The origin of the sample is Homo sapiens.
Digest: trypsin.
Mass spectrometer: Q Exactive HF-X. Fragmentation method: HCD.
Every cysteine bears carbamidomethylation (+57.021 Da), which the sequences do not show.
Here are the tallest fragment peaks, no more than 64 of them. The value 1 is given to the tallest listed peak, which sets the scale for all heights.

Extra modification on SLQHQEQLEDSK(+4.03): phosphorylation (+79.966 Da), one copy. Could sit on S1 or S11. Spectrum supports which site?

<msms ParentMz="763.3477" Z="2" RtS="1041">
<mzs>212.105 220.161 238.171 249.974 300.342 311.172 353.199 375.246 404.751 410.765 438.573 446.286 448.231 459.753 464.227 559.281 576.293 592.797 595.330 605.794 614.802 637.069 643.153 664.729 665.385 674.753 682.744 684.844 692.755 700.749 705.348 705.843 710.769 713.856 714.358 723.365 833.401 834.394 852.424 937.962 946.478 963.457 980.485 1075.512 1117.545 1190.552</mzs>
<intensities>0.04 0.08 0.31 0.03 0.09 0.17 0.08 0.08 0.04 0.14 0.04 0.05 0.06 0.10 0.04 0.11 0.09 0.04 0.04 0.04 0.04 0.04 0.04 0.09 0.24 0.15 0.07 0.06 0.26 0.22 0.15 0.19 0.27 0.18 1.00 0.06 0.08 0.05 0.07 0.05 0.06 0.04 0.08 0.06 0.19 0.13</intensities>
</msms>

The ion evidence from y2 at 238.171, y9^2 at 559.281 and y9 at 1117.545 matches a modified S1 and not a modification on S11. The modified site is S1, giving S(+79.97)LQHQEQLEDSK(+4.03).

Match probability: 99%
Assigned peaks:
- parent-98^2, 714.36
- y2, 238.17
- y9, 1117.55
- b3-98, 311.17
- b10-98, 1190.55
- y9^2, 559.28
- b5-98, 576.29
- b7-98, 833.40
- y3, 353.20
- y8, 980.49
- y2-18, 220.16
- y7, 852.42
- b8-98, 946.48
- b4-98, 448.23
- b9-98, 1075.51
- y8-17, 963.46
- y5, 595.33
- y4-18, 464.23